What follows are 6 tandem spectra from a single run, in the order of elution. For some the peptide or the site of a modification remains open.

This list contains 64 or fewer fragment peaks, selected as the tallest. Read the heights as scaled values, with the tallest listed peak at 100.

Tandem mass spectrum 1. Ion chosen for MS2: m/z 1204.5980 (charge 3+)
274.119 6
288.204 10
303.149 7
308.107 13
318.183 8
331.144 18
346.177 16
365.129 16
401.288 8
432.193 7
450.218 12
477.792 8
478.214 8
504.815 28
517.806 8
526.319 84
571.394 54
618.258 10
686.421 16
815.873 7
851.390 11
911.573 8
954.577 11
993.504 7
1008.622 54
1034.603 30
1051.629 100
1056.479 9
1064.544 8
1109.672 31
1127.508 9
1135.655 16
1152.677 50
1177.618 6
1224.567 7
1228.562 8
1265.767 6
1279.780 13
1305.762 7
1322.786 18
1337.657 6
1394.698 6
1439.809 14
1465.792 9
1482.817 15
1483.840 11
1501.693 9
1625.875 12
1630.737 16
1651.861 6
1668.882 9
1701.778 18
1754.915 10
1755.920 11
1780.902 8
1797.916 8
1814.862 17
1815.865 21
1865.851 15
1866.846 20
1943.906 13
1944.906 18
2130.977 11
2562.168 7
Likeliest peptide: FC(+57.02)GIC(+57.02)PIAHATSSVEAIEDAC(+57.02)GITPPK(+43.01)DGLLLR
Confidence in the match: 0.90
Elemental formula: C155H251N43O50S3; Mass error: +3.9 ppm; Cleavages seen: 21 of 32; Observed mass: 3610.772 Da; Residues the ladder does not order: F1-C2, C5-H9, S12-V14, D19-A20, P26-K27, G29-L30, L32-R33
Matched peaks:
274.119 6 unknown
288.204 10 y2
303.149 7 unknown
308.107 13 b2
318.183 8 unknown
331.144 18 int. C(+57.02)GI
346.177 16 unknown
365.129 16 b3
401.288 8 y3
432.193 7 int. C(+57.02)GIT
450.218 12 a4
477.792 8 y8 2+
478.214 8 b4
504.815 28 unknown
517.806 8 y9-NH3 2+
526.319 84 y9 2+
571.394 54 y5
618.258 10 unknown
686.421 16 y6
815.873 7 b15 2+
851.390 11 b16 2+
911.573 8 unknown
954.577 11 y8
993.504 7 unknown
1008.622 54 unknown
1034.603 30 y9-NH3
1051.629 100 y9
1056.479 9 b9
1064.544 8 unknown
1109.672 31 unknown
1127.508 9 b10
1135.655 16 y10-NH3
1152.677 50 y10
1177.618 6 unknown
1224.567 7 unknown
1228.562 8 b11
1265.767 6 y11
1279.780 13 unknown
1305.762 7 y12-NH3
1322.786 18 y12
1337.657 6 unknown
1394.698 6 unknown
1439.809 14 unknown
1465.792 9 y13-NH3
1482.817 15 y13
1483.840 11 unknown
1501.693 9 b14
1625.875 12 unknown
1630.737 16 b15
1651.861 6 y15-NH3
1668.882 9 y15
1701.778 18 b16
1754.915 10 unknown
1755.920 11 unknown
1780.902 8 y16-NH3
1797.916 8 y16
1814.862 17 b17
1815.865 21 b17 13C
1865.851 15 unknown
1866.846 20 unknown
1943.906 13 b18
1944.906 18 b18 13C
2130.977 11 unknown
2562.168 7 unknown

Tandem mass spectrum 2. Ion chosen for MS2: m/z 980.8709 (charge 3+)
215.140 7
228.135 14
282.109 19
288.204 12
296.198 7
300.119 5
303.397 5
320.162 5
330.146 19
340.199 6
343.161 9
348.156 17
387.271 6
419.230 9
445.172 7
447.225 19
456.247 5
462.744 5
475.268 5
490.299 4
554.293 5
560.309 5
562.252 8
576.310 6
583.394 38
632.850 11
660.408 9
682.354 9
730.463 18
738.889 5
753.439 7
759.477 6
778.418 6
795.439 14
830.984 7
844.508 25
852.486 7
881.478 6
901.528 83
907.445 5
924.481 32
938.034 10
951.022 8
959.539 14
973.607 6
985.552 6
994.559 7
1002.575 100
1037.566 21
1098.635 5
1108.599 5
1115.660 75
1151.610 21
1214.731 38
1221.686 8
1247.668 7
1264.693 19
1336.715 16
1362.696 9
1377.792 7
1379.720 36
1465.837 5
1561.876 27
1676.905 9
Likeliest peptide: (+43.01)-VPAKDQLELNIDPSYVITGNFPVVIR
Confidence in the match: 0.45
Alternative assignments: VPAK(+43.01)DQLELNIDPSYVITGNFPVVIR, probability 0.05
The site of the modification is ambiguous.
Observed mass: 2939.591 Da
Matched peaks under the best match:
215.140 7 int. IT
228.135 14 int. LN
282.109 19 int. DPS-H2O
288.204 12 y2
296.198 7 int. PVV
300.119 5 int. DPS
303.397 5 unknown
320.162 5 unknown
330.146 19 int. PSY-H2O
340.199 6 unknown
343.161 9 int. NID
348.156 17 int. PSY
387.271 6 y3
419.230 9 unknown
445.172 7 unknown
447.225 19 int. PSYV
456.247 5 int. LNID
462.744 5 b8 2+
475.268 5 unknown
490.299 4 unknown
554.293 5 b5
560.309 5 int. PSYVI
562.252 8 unknown
576.310 6 b10 2+
583.394 38 y5
632.850 11 b11 2+
660.408 9 unknown
682.354 9 b6
730.463 18 y6
738.889 5 b13 2+
753.439 7 unknown
759.477 6 unknown
778.418 6 b7-NH3
795.439 14 b7
830.984 7 unknown
844.508 25 y7
852.486 7 unknown
881.478 6 unknown
901.528 83 y8
907.445 5 b8-NH3
924.481 32 b8
938.034 10 unknown
951.022 8 unknown
959.539 14 unknown
973.607 6 unknown
985.552 6 y9-NH3
994.559 7 unknown
1002.575 100 y9
1037.566 21 b9
1098.635 5 y10-NH3
1108.599 5 unknown
1115.660 75 y10
1151.610 21 b10
1214.731 38 y11
1221.686 8 unknown
1247.668 7 b11-NH3
1264.693 19 b11
1336.715 16 unknown
1362.696 9 b12-NH3
1377.792 7 y12
1379.720 36 b12
1465.837 5 unknown
1561.876 27 y14
1676.905 9 y15

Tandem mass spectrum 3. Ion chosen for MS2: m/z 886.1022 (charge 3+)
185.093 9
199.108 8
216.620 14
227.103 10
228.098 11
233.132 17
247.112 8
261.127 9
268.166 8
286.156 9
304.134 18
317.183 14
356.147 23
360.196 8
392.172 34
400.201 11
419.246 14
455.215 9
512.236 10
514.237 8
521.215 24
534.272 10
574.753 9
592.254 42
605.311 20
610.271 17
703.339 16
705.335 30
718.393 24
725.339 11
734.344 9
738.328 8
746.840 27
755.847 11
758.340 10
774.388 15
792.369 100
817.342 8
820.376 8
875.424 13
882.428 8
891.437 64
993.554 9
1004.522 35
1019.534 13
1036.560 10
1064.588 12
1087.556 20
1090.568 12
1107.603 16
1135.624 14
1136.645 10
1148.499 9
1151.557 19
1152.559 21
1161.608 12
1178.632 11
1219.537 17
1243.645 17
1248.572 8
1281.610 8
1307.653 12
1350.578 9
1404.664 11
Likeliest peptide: STGVTAGFATPEEVGVM(+15.99)IVSLAEGC(+57.02)R via the M+2 peak
Confidence in the match: 0.90
Elemental formula: C112H184N30O40S2; Cleavages seen: 11 of 25; Observed mass: 2655.285 Da (M+2 peak); Residues the ladder does not order: S1-E13, G24-R26
Matched peaks:
185.093 9 unknown
199.108 8 int. TP
216.620 14 unknown
227.103 10 int. PE
228.098 11 b3-H2O
233.132 17 int. M(+15.99)I-CO
247.112 8 int. VM(+15.99)
261.127 9 int. M(+15.99)I
268.166 8 unknown
286.156 9 unknown
304.134 18 int. GVM(+15.99)
317.183 14 unknown
356.147 23 int. PEE
360.196 8 int. VM(+15.99)I
392.172 34 y3
400.201 11 unknown
419.246 14 unknown
455.215 9 int. PEEV
512.236 10 int. PEEVG
514.237 8 unknown
521.215 24 y4
534.272 10 unknown
574.753 9 unknown
592.254 42 y5
605.311 20 unknown
610.271 17 unknown
703.339 16 b8-H2O
705.335 30 y6
718.393 24 unknown
725.339 11 unknown
734.344 9 unknown
738.328 8 unknown
746.840 27 unknown
755.847 11 unknown
758.340 10 unknown
774.388 15 unknown
792.369 100 y7
817.342 8 unknown
820.376 8 unknown
875.424 13 b10-H2O
882.428 8 unknown
891.437 64 y8
993.554 9 unknown
1004.522 35 y9
1019.534 13 unknown
1036.560 10 unknown
1064.588 12 unknown
1087.556 20 y10-CH4SO
1090.568 12 unknown
1107.603 16 unknown
1135.624 14 unknown
1136.645 10 unknown
1148.499 9 unknown
1151.557 19 y10
1152.559 21 y10 13C
1161.608 12 unknown
1178.632 11 unknown
1219.537 17 unknown
1243.645 17 y12-CH4SO
1248.572 8 b13
1281.610 8 unknown
1307.653 12 y12
1350.578 9 unknown
1404.664 11 b15

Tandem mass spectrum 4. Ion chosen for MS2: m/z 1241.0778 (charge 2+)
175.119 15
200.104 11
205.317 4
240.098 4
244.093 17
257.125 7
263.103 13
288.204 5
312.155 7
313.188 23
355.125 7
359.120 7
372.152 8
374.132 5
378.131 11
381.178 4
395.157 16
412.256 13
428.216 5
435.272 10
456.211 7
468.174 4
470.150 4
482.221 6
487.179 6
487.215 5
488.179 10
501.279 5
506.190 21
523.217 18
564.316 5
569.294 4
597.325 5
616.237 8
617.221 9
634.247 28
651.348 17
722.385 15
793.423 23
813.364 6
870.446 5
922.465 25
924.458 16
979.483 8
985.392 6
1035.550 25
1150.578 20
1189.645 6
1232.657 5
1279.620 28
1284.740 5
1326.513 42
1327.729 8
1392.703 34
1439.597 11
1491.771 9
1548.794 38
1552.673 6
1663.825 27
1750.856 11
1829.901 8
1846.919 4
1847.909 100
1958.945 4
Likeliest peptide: FDDQQPSN(+0.98)GVIEDIEAASEFLR
Confidence in the match: 0.90
Elemental formula: C107H161N27O41; Mass error: +2.7 ppm; Cleavages seen: 20 of 21; Observed mass: 2480.141 Da; Residues the ladder does not order: F1-D2
Matched peaks:
175.119 15 y1
200.104 11 unknown
205.317 4 unknown
240.098 4 unknown
244.093 17 int. DQ
257.125 7 int. QQ
263.103 13 b2
288.204 5 y2
312.155 7 unknown
313.188 23 unknown
355.125 7 unknown
359.120 7 int. DDQ
372.152 8 int. DQQ
374.132 5 unknown
378.131 11 b3
381.178 4 unknown
395.157 16 unknown
412.256 13 unknown
428.216 5 unknown
435.272 10 y3
456.211 7 int. PSN(+0.98)GV
468.174 4 unknown
470.150 4 unknown
482.221 6 unknown
487.179 6 int. DDQQ
487.215 5 unknown
488.179 10 b4-H2O
501.279 5 unknown
506.190 21 b4
523.217 18 unknown
564.316 5 y4
569.294 4 int. PSN(+0.98)GVI
597.325 5 unknown
616.237 8 b5-H2O
617.221 9 b5-NH3
634.247 28 b5
651.348 17 y5
722.385 15 y6
793.423 23 y7
813.364 6 unknown
870.446 5 unknown
922.465 25 y8
924.458 16 y17 2+
979.483 8 y18-H2O 2+
985.392 6 unknown
1035.550 25 y9
1150.578 20 y10
1189.645 6 unknown
1232.657 5 unknown
1279.620 28 y11
1284.740 5 unknown
1326.513 42 unknown
1327.729 8 unknown
1392.703 34 y12
1439.597 11 unknown
1491.771 9 y13
1548.794 38 y14
1552.673 6 unknown
1663.825 27 y15
1750.856 11 y16
1829.901 8 y17-H2O
1846.919 4 unknown
1847.909 100 y17
1958.945 4 y18-NH3

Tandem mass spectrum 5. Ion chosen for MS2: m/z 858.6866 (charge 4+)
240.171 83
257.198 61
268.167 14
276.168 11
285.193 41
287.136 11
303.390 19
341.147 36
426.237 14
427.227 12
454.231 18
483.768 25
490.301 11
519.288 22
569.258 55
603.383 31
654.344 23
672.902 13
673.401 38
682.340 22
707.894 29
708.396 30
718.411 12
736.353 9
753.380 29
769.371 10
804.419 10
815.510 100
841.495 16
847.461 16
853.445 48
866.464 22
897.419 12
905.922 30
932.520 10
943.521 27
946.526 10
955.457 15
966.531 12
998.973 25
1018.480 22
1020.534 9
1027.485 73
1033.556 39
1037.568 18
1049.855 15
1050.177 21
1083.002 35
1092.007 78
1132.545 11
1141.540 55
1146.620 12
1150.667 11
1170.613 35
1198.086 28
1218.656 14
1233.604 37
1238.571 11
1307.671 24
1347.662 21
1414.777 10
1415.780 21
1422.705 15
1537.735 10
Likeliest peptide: K(+43.01)IPENIDIALVEGSVC(+57.02)LDDHHSVEDILTTR
Confidence in the match: 0.80
Alternative assignments: (+43.01)-KIPENIDIALVEGSVC(+57.02)LDDHHSVEDILTTR, probability 0.05
The site of the modification is ambiguous.
Observed mass: 3430.717 Da
Matched peaks under the best match:
240.171 83 unknown
257.198 61 a2
268.167 14 b2-NH3
276.168 11 y2
285.193 41 b2
287.136 11 unknown
303.390 19 unknown
341.147 36 int. PEN
426.237 14 unknown
427.227 12 b7 2+
454.231 18 int. IPEN
483.768 25 b8 2+
490.301 11 y4
519.288 22 b9 2+
569.258 55 int. PENID
603.383 31 y5
654.344 23 y11 2+
672.902 13 unknown
673.401 38 unknown
682.340 22 int. PENIDI
707.894 29 unknown
708.396 30 unknown
718.411 12 y6
736.353 9 unknown
753.380 29 unknown
769.371 10 y13 2+
804.419 10 unknown
815.510 100 unknown
841.495 16 unknown
847.461 16 y7
853.445 48 b7
866.464 22 unknown
897.419 12 y15-NH3 2+
905.922 30 y15 2+
932.520 10 unknown
943.521 27 unknown
946.526 10 y8
955.457 15 y16 2+
966.531 12 b8
998.973 25 y17 2+
1018.480 22 y18-H2O 2+
1020.534 9 b9-NH3
1027.485 73 y18 2+
1033.556 39 y9
1037.568 18 b9
1049.855 15 y28 3+
1050.177 21 unknown
1083.002 35 y19-H2O 2+
1092.007 78 y19 2+
1132.545 11 y20-H2O 2+
1141.540 55 y20 2+
1146.620 12 unknown
1150.667 11 b10
1170.613 35 y10
1198.086 28 y21 2+
1218.656 14 unknown
1233.604 37 y22 2+
1238.571 11 unknown
1307.671 24 y11
1347.662 21 y24 2+
1414.777 10 unknown
1415.780 21 unknown
1422.705 15 y12
1537.735 10 y13

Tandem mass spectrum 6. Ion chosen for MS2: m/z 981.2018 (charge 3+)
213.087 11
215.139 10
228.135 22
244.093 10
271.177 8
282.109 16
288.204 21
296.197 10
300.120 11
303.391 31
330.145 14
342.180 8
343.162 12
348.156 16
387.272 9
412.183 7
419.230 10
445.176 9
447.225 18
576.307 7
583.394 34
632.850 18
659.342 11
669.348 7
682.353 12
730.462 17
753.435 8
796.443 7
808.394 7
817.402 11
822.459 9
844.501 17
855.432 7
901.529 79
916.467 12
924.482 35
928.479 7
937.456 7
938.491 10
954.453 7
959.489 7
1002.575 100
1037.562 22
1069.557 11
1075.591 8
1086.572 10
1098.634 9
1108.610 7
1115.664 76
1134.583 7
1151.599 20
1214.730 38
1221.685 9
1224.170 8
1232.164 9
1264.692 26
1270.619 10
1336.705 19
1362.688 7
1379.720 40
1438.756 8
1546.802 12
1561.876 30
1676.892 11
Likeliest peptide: VPAK(+43.01)DQLELDIDPSYVITGNFPVVIR
Confidence in the match: 0.80
Alternative assignments: (+43.01)-VPAKDQLELDIDPSYVITGNFPVVIR, probability 0.10
The site of the modification is ambiguous.
Observed mass: 2940.584 Da
Matched peaks under the best match:
213.087 11 int. DP
215.139 10 int. IT
228.135 22 unknown
244.093 10 int. DQ
271.177 8 y2-NH3
282.109 16 int. DPS-H2O
288.204 21 y2
296.197 10 int. PVV
300.120 11 int. DPS
303.391 31 unknown
330.145 14 int. PSY-H2O
342.180 8 unknown
343.162 12 unknown
348.156 16 int. PSY
387.272 9 y3
412.183 7 unknown
419.230 10 unknown
445.176 9 unknown
447.225 18 int. PSYV
576.307 7 unknown
583.394 34 y5
632.850 18 unknown
659.342 11 unknown
669.348 7 unknown
682.353 12 b6
730.462 17 y6
753.435 8 unknown
796.443 7 unknown
808.394 7 unknown
817.402 11 unknown
822.459 9 unknown
844.501 17 y7
855.432 7 b15-H2O 2+
901.529 79 y8
916.467 12 unknown
924.482 35 b8
928.479 7 unknown
937.456 7 unknown
938.491 10 unknown
954.453 7 unknown
959.489 7 unknown
1002.575 100 y9
1037.562 22 b9
1069.557 11 unknown
1075.591 8 unknown
1086.572 10 unknown
1098.634 9 y10-NH3
1108.610 7 unknown
1115.664 76 y10
1134.583 7 b10-H2O
1151.599 20 unknown
1214.730 38 y11
1221.685 9 unknown
1224.170 8 unknown
1232.164 9 unknown
1264.692 26 unknown
1270.619 10 unknown
1336.705 19 unknown
1362.688 7 b12-H2O
1379.720 40 unknown
1438.756 8 unknown
1546.802 12 unknown
1561.876 30 y14
1676.892 11 y15

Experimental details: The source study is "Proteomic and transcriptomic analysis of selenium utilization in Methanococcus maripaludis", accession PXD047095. Organism(s): Methanococcus maripaludis. Experimental condition: strain: JJ (DSM 2067); genome: CP026606; material: cells; medium: McSe medium. The digesting enzyme was trypsin. Fragmentation: HCD; instrument: Q Exactive.